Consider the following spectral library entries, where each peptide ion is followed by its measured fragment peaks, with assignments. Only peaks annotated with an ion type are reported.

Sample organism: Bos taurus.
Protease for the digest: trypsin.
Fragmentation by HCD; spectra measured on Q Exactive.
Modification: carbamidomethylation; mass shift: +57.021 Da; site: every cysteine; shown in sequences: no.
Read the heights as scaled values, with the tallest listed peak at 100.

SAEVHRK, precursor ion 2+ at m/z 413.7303
147.113	35 y1+
159.076	71 b2+
270.174	21 y4++
288.119	41 b3+
303.216	22 y2+
325.690	60 y5-H2O++
334.696	25 y5++
370.214	58 y6++
440.274	69 y3+
539.341	75 y4+
668.384	100 y5+
Estimated confidence: confident, 99%

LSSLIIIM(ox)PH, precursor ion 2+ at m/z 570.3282
156.077	33 y1+
173.129	50 a2+
183.113	26 b2-H2O+
201.123	85 b2+
235.119	16 y2-H2O+
253.130	100 y2+
270.145	53 b3-H2O+
288.155	21 b3+
296.198	14 internal SLI-H2O
314.207	22 internal SLI
373.243	17 a4+
383.228	20 b4-H2O+
400.167	20 y3+
401.237	30 b4+
513.248	47 y4+
514.326	13 b5+
562.338	15 y5-CH4SO+
626.336	83 y5+
739.422	52 y6+
939.519	18 y8+
Estimated confidence: confident, 99%

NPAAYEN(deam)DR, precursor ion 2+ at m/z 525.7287
175.119	45 y1+
195.076	21 b2-NH3+
212.103	46 b2+
240.133	15 internal PAA
266.114	23 b3-NH3+
283.140	15 b3+
290.147	61 y2+
337.151	14 b4-NH3+
405.171	15 y3+
468.706	51 y8++
534.215	48 y4+
697.278	71 y5+
768.318	100 y6+
839.359	55 y7+
Estimated confidence: confident, 99%